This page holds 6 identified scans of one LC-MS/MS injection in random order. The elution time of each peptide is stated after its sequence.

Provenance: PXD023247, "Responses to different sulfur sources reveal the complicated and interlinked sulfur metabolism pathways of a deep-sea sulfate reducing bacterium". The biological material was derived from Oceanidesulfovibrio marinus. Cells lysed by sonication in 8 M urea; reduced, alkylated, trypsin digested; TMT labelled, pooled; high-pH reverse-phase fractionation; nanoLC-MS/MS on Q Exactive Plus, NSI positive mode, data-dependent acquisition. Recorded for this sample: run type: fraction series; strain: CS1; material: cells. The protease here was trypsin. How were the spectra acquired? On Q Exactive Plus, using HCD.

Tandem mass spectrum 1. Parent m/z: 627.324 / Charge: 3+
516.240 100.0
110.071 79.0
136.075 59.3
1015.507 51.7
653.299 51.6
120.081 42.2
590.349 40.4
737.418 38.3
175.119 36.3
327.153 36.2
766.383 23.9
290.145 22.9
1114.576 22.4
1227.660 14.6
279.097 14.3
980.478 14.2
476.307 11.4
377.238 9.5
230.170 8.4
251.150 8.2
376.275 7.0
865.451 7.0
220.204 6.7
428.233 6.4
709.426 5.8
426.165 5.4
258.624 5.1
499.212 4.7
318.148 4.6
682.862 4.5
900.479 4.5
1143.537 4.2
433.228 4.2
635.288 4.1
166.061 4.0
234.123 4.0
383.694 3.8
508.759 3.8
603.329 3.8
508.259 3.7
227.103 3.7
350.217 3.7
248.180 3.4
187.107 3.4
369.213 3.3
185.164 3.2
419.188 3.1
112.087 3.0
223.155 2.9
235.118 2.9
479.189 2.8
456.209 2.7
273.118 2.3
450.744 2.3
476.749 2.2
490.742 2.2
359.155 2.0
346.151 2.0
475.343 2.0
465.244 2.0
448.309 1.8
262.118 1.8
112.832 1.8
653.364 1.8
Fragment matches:
175.119,y(1)
290.145,y(2)
419.188,y(3)
516.240,y(4)
258.624,y(4)²⁺
653.299,y(5)
327.153,y(5)²⁺
766.383,y(6)
383.694,y(6)²⁺
865.451,y(7)
433.228,y(7)²⁺
980.478,y(8)
490.742,y(8)²⁺
1143.537,y(9)
377.238,b(1)
476.307,b(2)
590.349,b(3)
737.418,b(4)
900.479,b(5)
1015.507,b(6)
1114.576,b(7)
1227.660,b(8)
682.862,b(9)²⁺
273.118,y(2)-NH3
499.212,y(4)-NH3
635.288,y(5)-H2O
318.148,y(5)-H2O²⁺
448.309,a(2)
709.426,a(4)
223.155,internal-IH-CO
227.103,internal-PE
234.123,internal-NF-CO
235.118,internal-HP
251.150,internal-IH
262.118,internal-NF
279.097,internal-YD
350.217,internal-VIH
426.165,internal-FYD
465.244,internal-DVIH
479.189,internal-HPED
110.071,Imm-H
112.087,Imm-R-NH3
120.081,Imm-F
136.075,Imm-Y
230.170,whole tag
Rank 1: (tmt)-FVNFYDVIHPEDR 99%
Elution time: 49.1 minutes

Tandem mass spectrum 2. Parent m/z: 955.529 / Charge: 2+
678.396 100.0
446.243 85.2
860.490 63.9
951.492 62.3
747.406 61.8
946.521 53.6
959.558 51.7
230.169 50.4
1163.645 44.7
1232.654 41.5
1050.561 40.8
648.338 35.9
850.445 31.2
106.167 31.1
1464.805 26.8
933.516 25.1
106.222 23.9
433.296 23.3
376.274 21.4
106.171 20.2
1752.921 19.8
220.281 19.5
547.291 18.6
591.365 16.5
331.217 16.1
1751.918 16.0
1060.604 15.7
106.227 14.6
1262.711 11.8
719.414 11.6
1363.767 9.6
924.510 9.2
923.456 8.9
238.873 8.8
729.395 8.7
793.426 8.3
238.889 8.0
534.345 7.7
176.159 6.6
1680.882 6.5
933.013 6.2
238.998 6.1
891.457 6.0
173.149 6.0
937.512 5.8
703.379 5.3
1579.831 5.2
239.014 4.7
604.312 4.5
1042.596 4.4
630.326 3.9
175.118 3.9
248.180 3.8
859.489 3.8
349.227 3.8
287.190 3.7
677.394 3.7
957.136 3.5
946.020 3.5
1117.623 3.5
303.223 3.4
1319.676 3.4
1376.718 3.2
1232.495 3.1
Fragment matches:
376.274,y(1)
433.296,y(2)
534.345,y(3)
591.365,y(4)
678.396,y(5)
793.426,y(6)
850.445,y(7)
951.492,y(8)
1050.561,y(9)
1163.645,y(10)
1262.711,y(11)
1363.767,y(12)
1464.805,y(13)
1579.831,y(14)
331.217,b(1)
446.243,b(2)
547.291,b(3)
648.338,b(4)
747.406,b(5)
860.490,b(6)
959.558,b(7)
1060.604,b(8)
1117.623,b(9)
1232.654,b(10)
1319.676,b(11)
1376.718,b(12)
630.326,b(4)-H2O
729.395,b(5)-H2O
1042.596,b(8)-H2O
303.223,a(1)
719.414,a(5)
946.521,p-H2O²⁺
230.169,whole tag
Rank 1: (tmt)-TDTTVLVTGDSGTGK(tmt) 99%
Elution time: 29.5 minutes

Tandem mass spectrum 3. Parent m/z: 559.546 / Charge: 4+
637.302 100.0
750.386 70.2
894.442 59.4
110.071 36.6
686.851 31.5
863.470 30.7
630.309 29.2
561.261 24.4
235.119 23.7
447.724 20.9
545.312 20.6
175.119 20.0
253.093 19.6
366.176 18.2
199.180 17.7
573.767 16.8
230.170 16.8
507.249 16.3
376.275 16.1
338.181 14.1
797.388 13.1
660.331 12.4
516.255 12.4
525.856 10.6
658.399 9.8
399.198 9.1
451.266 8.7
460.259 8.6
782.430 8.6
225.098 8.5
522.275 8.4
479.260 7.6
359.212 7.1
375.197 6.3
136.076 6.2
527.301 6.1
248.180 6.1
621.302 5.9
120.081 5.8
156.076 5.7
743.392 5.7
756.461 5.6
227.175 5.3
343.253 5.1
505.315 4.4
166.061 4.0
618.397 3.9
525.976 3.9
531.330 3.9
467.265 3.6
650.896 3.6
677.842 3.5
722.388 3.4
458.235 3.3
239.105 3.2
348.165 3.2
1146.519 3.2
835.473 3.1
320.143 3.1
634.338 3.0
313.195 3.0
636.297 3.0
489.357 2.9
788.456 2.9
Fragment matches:
175.119,y(1)
375.197,y(3)
561.261,y(5)
660.331,y(6)
797.388,y(7)
399.198,y(7)²⁺
894.442,y(8)
447.724,y(8)²⁺
516.255,y(9)²⁺
1146.519,y(10)
573.767,y(10)²⁺
630.309,y(11)²⁺
686.851,y(12)²⁺
458.235,y(12)³⁺
743.392,y(13)²⁺
359.212,b(1)
522.275,b(2)
637.302,b(3)
750.386,b(4)
863.470,b(5)
507.249,y(9)-H2O²⁺
621.302,y(11)-H2O²⁺
677.842,y(12)-H2O²⁺
722.388,a(4)
835.473,a(5)
199.180,internal-LL-CO
225.098,internal-DH-CO
227.175,internal-LL
235.119,internal-HP
253.093,internal-DH
366.176,internal-IDH
479.260,internal-IIDH
110.071,Imm-H
136.076,Imm-Y
230.170,whole tag
Rank 1: (tmt)-EYDLLIIDHPHVGEAER 99%
Elution time: 37.2 minutes

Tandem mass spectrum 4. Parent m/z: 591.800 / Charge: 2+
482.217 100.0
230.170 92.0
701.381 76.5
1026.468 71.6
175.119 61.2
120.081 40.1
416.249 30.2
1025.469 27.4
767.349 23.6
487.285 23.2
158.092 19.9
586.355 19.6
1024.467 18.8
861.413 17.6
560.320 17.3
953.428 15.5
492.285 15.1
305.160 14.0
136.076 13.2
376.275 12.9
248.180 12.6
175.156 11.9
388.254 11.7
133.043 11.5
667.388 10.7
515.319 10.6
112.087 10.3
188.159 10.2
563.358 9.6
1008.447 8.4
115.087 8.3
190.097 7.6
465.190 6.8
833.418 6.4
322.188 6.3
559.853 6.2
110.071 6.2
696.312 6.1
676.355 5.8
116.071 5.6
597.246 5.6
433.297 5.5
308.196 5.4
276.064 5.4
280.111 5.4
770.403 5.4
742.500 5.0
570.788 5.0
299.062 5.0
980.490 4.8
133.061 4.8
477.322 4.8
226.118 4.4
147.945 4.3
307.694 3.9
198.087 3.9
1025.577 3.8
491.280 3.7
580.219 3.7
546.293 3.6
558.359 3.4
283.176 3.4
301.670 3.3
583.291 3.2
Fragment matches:
175.119,y(1)
322.188,y(2)
482.217,y(3)
597.246,y(4)
696.312,y(5)
767.349,y(6)
416.249,b(1)
487.285,b(2)
586.355,b(3)
701.381,b(4)
861.413,b(5)
158.092,y(1)-NH3
305.160,y(2)-NH3
465.190,y(3)-NH3
580.219,y(4)-NH3
388.254,a(1)
558.359,a(3)
833.418,a(5)
583.291,p-NH3²⁺
276.064,internal-DC(cam)
112.087,Imm-R-NH3
120.081,Imm-F
133.043,Imm-C(cam)
230.170,whole tag
Rank 1: (tmt)-WAVDC(cam)FR 99%
Elution time: 36.2 minutes

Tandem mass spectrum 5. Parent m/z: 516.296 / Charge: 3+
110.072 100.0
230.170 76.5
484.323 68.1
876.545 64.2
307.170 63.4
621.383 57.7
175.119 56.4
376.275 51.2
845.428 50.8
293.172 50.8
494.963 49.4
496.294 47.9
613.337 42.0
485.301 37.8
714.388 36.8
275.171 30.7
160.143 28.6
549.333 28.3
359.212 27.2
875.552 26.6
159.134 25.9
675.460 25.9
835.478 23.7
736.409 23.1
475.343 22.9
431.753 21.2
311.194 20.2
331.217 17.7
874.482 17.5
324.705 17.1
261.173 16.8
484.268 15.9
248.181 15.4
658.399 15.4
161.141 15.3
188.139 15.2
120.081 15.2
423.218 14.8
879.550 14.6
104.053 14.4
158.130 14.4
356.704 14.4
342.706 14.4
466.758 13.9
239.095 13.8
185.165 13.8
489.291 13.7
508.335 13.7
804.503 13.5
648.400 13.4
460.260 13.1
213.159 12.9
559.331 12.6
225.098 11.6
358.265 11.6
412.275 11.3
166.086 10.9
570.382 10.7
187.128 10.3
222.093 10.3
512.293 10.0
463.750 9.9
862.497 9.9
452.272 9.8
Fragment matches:
175.119,y(1)
484.323,y(4)
621.383,y(5)
311.194,y(5)²⁺
736.409,y(6)
835.478,y(7)
613.337,b(3)
307.170,b(3)²⁺
356.704,b(4)²⁺
463.750,b(6)²⁺
412.275,b(2)-CH4SO
549.333,b(3)-CH4SO
648.400,b(4)-CH4SO
862.497,b(6)-CH4SO
494.963,p-CH4SO³⁺
104.053,Imm-M
110.072,Imm-H
230.170,whole tag
Rank 1: (tmt)-M(ox)VHVVDHPLVR 99%
Elution time: 19.0 minutes

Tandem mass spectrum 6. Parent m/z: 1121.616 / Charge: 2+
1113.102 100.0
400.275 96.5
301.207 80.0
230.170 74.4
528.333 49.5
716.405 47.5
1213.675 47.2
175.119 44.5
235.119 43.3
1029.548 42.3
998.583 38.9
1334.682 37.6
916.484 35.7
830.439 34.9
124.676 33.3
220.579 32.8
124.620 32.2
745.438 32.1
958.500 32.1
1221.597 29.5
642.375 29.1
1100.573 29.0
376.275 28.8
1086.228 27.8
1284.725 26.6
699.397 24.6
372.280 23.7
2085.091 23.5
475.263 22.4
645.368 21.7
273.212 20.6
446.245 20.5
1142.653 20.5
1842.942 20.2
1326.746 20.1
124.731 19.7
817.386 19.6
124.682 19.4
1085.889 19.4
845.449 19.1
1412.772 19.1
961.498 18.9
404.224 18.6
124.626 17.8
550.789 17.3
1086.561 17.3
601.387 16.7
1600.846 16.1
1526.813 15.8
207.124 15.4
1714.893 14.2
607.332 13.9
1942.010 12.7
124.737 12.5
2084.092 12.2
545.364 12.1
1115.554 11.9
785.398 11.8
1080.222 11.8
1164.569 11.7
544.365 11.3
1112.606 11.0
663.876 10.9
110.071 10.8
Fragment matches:
175.119,y(1)
404.224,y(4)
475.263,y(5)
645.368,y(7)
716.405,y(8)
845.449,y(9)
916.484,y(10)
1142.653,y(12)
1284.725,y(14)
1412.772,y(15)
1600.846,y(17)
1714.893,y(18)
1842.942,y(19)
1942.010,y(20)
301.207,b(1)
400.275,b(2)
528.333,b(3)
642.375,b(4)
699.397,b(5)
830.439,b(6)
958.500,b(7)
1100.573,b(9)
1326.746,b(11)
1526.813,b(13)
273.212,a(1)
372.280,a(2)
1112.606,p-H2O²⁺
1113.102,p-NH3²⁺
230.170,whole tag
Rank 1: (tmt)-AVQNGMQAALLAEAGIAGATR 99%
Elution time: 50.4 minutes